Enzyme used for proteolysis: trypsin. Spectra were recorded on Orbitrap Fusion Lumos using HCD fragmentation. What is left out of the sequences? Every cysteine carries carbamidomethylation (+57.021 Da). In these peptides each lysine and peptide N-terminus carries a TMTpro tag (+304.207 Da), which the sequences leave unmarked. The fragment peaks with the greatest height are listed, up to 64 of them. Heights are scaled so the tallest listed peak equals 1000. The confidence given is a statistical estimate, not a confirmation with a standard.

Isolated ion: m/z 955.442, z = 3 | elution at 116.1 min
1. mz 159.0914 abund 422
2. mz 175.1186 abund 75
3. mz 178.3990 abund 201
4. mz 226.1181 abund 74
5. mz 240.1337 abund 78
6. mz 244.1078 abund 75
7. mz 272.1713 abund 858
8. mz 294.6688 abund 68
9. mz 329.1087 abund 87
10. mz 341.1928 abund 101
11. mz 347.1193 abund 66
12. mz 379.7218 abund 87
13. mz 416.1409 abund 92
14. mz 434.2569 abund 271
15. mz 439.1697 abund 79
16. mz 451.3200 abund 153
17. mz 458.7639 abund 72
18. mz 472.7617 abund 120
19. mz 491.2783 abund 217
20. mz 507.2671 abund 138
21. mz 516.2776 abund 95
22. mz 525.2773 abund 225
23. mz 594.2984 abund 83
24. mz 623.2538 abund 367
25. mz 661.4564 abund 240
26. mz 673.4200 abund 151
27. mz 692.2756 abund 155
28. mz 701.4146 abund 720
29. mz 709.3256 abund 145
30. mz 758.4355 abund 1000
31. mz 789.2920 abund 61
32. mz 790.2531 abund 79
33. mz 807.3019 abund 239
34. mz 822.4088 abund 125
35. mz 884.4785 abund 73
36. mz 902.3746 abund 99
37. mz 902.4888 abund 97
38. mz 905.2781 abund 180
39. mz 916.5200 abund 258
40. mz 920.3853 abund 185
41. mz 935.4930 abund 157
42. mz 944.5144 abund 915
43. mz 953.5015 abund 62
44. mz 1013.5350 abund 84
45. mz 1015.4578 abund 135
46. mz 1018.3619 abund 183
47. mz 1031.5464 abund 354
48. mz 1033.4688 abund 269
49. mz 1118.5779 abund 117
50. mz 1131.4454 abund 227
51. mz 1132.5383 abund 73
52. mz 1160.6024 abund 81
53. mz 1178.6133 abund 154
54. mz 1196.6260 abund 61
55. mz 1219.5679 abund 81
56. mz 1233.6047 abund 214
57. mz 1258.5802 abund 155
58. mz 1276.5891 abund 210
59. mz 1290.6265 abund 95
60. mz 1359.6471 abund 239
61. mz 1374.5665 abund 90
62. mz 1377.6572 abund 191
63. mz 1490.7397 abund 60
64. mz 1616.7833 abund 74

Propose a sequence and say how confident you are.
EGPLGWSSDGSLGSVLLDS[Phospho]PSS[Phospho]PR
How sure: very high, 99%
Also possible: none in contention

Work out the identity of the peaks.
159.0914	imm. W
175.1186	y1+
244.1078	internal GW
272.1713	y2+
341.1928	y3-H3PO4+
347.1193	internal SSDG
434.2569	b1+
439.1697	y3+
491.2783	b2+
525.2773	y5-H3PO4+
623.2538	y5+
673.4200	a4+
692.2756	y6-H3PO4+
701.4146	b4+
758.4355	b5+
790.2531	y6+
807.3019	y7-H3PO4+
905.2781	y7+
916.5200	a6+
920.3853	y8-H3PO4+
944.5144	b6+
1013.5350	b7-H2O+
1018.3619	y8+
1031.5464	b7+
1033.4688	y9-H3PO4+
1118.5779	b8+
1131.4454	y9+
1132.5383	y10-H3PO4+
1219.5679	y11-H3PO4+
1233.6047	b9+
1276.5891	y12-H3PO4+
1290.6265	b10+
1359.6471	b11-H2O+
1374.5665	y12+
1377.6572	b11+
1490.7397	b12+
1616.7833	b14-H2O+

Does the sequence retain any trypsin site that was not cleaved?
The peptide contains none.

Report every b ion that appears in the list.
b1, b2, b4, b5, b6, b7, b8, b9, b10, b11 and b12.

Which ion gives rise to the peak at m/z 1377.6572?
m/z 1377.6572 corresponds to b11+, i.e. the first 11 residues (EGPLGWSSDGS), charge 1+.